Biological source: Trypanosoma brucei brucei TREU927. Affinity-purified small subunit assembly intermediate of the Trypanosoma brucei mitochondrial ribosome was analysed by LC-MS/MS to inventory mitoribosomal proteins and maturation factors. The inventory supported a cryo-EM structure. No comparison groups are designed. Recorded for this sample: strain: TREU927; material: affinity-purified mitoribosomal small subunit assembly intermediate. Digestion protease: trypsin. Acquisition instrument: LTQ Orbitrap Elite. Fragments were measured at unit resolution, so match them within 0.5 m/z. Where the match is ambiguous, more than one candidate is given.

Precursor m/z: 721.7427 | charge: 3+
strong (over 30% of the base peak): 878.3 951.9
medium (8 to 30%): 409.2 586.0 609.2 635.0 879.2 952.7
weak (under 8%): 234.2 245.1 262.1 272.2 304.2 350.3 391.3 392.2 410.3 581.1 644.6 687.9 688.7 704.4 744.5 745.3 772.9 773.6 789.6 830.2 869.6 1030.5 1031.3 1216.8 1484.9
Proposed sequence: NFFPLGLSAGPLNSHILLPR
ID confidence: probable
Alternatives: nothing close
Molecular formula: C102H159N27O25 | Monoisotopic mass: 2162.2000 Da | Precursor mass error: +2.9 ppm | Matched intensity: 81% | Bonds covered: 8 of 19 | Protein match: Uncharacterized protein (Tb04.3I12.370, Q583E9) | Protein positions: 19-38 | Observed mass: 2162.206 Da | Peptide ends: one end was not made by the enzyme
Annotation: 234.2 is a(2), 245.1 is b(2)-NH3, 262.1 is b(2), 272.2 is y(2), 391.3 is b(3)-H2O, 392.2 is b(3)-NH3, 409.2 is b(3), 410.3 is b(3) isotope, 586.0 is y(17)³⁺, 609.2 is y(11)²⁺, 635.0 is y(18)³⁺, 644.6 is y(12)²⁺, 687.9 is y(13)²⁺, 744.5 is y(14)²⁺, 772.9 is y(15)²⁺, 878.3 is y(17)²⁺, 951.9 is y(18)²⁺, 1216.8 is y(11)